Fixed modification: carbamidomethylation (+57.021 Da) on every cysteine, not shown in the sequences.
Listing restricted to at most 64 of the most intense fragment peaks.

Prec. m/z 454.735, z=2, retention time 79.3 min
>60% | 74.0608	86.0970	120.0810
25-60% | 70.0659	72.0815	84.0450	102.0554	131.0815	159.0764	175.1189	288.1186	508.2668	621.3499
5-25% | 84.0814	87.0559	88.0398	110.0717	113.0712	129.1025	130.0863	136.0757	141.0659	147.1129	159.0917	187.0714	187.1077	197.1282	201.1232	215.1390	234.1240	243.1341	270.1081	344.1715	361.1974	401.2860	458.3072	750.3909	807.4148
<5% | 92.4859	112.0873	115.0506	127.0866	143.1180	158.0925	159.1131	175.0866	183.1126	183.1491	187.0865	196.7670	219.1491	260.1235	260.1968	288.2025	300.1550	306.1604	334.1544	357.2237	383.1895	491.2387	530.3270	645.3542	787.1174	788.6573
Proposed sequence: TGELFWR, 99%
Elemental formula: C43H61N11O11; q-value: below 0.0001; Order taken from the database: none
Annotation: 74.0608 (a1) | 84.0450 (imm. E-18) | 86.0970 (imm. L/I) | 102.0554 (imm. E) | 112.0873 (imm. R-17) | 120.0810 (imm. F) | 131.0815 (a2) | 141.0659 (b2-18) | 158.0925 (y1-17) | 159.0764 (b2) | 159.0917 (imm. W) | 175.1189 (y1) | 187.0714 (internal GE) | 215.1390 (internal EL-28) | 243.1341 (internal EL) | 260.1235 (a3) | 270.1081 (b3-18) | 288.1186 (b3) | 300.1550 (internal GEL) | 306.1604 (internal FW-28) | 334.1544 (internal FW) | 344.1715 (y2-17) | 361.1974 (y2) | 383.1895 (b4-18) | 491.2387 (y3-17) | 508.2668 (y3) | 621.3499 (y4) | 750.3909 (y5) | 807.4148 (y6)

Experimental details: Sample origin: Dicentrarchus labrax. Sample details: material: liver; time: 85 days of feeding. Proteins were digested with trypsin. The mass spectrometer used for acquisition was Q Exactive.